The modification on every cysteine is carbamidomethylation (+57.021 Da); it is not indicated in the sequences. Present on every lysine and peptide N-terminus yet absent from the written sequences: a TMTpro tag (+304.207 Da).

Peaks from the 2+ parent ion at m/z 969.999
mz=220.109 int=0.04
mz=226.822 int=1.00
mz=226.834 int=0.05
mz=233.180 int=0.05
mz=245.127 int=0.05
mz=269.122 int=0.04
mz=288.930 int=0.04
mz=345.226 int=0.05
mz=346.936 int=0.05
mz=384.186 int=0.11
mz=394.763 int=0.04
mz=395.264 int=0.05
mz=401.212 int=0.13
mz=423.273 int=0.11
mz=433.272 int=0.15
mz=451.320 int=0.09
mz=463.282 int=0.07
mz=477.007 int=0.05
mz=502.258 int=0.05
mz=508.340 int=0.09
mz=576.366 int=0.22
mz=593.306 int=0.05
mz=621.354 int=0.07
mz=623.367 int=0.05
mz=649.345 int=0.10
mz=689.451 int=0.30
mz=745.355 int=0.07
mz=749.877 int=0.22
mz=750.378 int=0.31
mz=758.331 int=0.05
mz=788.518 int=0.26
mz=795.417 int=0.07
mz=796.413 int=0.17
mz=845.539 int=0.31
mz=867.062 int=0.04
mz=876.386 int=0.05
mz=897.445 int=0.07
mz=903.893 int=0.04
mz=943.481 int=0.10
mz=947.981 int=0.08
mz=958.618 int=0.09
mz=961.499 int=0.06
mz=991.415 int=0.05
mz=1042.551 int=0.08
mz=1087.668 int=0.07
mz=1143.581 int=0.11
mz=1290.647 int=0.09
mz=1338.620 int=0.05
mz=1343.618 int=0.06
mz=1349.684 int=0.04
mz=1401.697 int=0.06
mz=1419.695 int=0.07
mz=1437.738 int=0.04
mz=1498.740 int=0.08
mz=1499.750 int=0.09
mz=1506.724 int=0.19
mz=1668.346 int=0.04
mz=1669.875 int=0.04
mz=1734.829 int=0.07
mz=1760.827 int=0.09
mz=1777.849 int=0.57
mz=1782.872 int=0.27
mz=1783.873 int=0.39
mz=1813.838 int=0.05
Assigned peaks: 384.186 is y3-NH3+, 401.212 is y3+, 433.272 is b1+, 502.258 is y4+, 621.354 is a3+, 649.345 is b3+, 745.355 is y12-NH3++, 796.413 is b4+, 897.445 is y7+, 943.481 is b5+, 1042.551 is b6+, 1419.695 is y11+, 1437.738 is b9+, 1506.724 is y12+
Proposed peptide: QSEFFVTFFTPER (high)
Share of listed intensity explained: 18%; Backbone bonds with an ion: 8 of 12; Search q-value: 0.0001; Species: Bdellovibrio bacteriovorus
Probable co-eluting peptide: GTLLVGLEGTYPPFSFQGDDGK, 3+, precursor 969.52. Ions: 451.320 is y1+, 463.282 is b2+, 508.340 is y2+, 576.366 is b3+, 623.367 is y3+, 689.451 is b4+, 788.518 is b5+, 795.417 is y5+, 845.539 is b6+, 958.618 is b7+, 1087.668 is b8+, 1401.697 is y10+, 1498.740 is y11+

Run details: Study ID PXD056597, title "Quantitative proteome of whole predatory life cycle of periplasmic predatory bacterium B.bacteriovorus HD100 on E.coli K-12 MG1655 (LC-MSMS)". Material from Bdellovibrio bacteriovorus HD100 was analysed. Experimental condition: strain: HD100 and K-12 MG1655; material: cell pellet; genotype: wild type; medium: Ca/HEPES buffer. The proteins underwent trypsin digestion. Tandem mass spectra were obtained on Orbitrap Fusion Lumos.